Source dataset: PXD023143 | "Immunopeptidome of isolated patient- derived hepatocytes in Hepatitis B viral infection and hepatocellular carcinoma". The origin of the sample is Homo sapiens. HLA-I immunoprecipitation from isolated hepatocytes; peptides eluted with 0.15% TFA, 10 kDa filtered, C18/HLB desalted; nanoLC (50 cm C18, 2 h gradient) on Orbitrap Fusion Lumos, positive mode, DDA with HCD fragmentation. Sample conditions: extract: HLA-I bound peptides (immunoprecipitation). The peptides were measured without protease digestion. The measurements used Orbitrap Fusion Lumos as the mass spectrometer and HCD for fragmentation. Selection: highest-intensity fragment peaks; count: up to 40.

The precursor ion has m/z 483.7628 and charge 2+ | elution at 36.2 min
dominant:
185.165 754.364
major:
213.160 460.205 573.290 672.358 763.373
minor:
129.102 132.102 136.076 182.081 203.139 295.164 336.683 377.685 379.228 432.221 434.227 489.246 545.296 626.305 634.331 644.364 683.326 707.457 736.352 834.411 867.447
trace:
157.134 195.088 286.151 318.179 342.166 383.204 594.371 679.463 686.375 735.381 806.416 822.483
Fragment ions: 136.076: immonium Y, 182.081: y1, 185.165: a2, 195.088: int(GH), 213.160: b2, 295.164: y2, 336.683: b7^2, 342.166: y6^2, 377.685: y7^2, 432.221: y3, 434.227: y8^2, 489.246: y4, 626.305: y5, 644.364: a7, 672.358: b7, 683.326: y6, 754.364: y7, 867.447: y8
First choice: VLAGHGHLY
Certainty: 99%
Modified residues: none; Elemental formula: C45H67N13O11; Calculated mass: 965.5083 Da; Error: +2.8 ppm; Matched intensity: 58%; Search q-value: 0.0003; Source protein: Fatty acid synthase (FASN, P49327); Residues: 1245-1253; Neutral mass: 965.511 Da; Order not shown by the fragments: none
Another precursor seems to contribute: REPPPGEAI, 2+, precursor 483.26. Ions: 132.102: y1, 203.139: y2, 286.151: b2, 383.204: b3, 634.331: b6, 763.373: b7, 834.411: b8